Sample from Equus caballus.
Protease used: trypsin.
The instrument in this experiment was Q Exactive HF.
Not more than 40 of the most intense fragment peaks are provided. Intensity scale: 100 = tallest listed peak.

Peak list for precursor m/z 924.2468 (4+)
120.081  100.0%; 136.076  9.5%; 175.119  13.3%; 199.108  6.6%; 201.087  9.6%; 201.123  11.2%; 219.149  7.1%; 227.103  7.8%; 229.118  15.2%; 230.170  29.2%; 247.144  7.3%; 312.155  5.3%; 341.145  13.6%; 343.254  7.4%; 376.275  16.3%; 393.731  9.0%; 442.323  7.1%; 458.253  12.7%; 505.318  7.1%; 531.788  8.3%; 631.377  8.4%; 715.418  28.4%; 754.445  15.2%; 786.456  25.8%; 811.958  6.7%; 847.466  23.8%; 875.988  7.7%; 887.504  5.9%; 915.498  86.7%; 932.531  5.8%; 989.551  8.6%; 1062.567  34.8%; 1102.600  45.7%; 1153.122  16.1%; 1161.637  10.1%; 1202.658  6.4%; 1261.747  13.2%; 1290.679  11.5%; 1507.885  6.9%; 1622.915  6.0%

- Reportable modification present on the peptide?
  Yes, specifically a TMT 6/10/11-plex tag on the N-terminus and a TMT 6/10/11-plex tag on K22.

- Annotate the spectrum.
  175.119 is y1 +R | 847.466 is y7 | 1261.747 is y9 +GK(tmt) | 631.377 is y9 2+ | 1507.885 is y11 +FV | 754.445 is y11 2+ | 1622.915 is y12 +D | 811.958 is y12 2+ | 875.988 is y13 2+ +Q | 932.531 is y14 2+ +L | 989.551 is y15 2+ +N | 1102.600 is y17 2+ +PE | 1153.122 is y18 2+ +T | 1202.658 is y19 2+ +V | 343.254 is b1 +(tmt)-I | 442.323 is b2 +V | 715.418 is b5 +SGE | 786.456 is b6 +A | 915.498 is b7 +E | 1062.567 is b8 +F | 1161.637 is b9 +V | 1290.679 is b10 +E | 887.504 is a7 | 199.108 is internal-TP | 201.087 is internal-EA | 201.123 is internal-VT | 219.149 is internal-FV-CO | 227.103 is internal-PE | 229.118 is internal-VE | 247.144 is internal-FV | 341.145 is internal-PEN | 120.081 is imm F | 230.170 is cleaved tag

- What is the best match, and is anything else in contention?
  (tmt)-IVSGEAEFVEVTPENLQDFVGK(tmt)PVFTVER (99%)

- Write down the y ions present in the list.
  y1, y7, y9, y11, y12, y13, y14, y15, y17, y18 and y19.